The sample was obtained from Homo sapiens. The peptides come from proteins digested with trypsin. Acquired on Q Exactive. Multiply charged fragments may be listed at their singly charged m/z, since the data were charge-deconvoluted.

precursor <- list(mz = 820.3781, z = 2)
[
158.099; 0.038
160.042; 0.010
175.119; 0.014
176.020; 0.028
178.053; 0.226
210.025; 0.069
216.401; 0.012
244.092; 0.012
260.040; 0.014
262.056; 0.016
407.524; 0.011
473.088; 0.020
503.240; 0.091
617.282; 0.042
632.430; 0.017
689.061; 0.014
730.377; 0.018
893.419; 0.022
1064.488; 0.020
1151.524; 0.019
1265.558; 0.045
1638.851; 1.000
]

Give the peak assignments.
y1 = 175.119, y4 = 503.240, y5 = 617.282, y6 = 730.377, y7 = 893.419, y9 = 1064.488, y10 = 1151.524, y11 = 1265.558, b3-H2O = 244.092

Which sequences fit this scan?
SSSLNSGNYLNPAC(cam)R (confident, 99%)

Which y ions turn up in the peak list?
y1, y4, y5, y6, y7, y9, y10 and y11.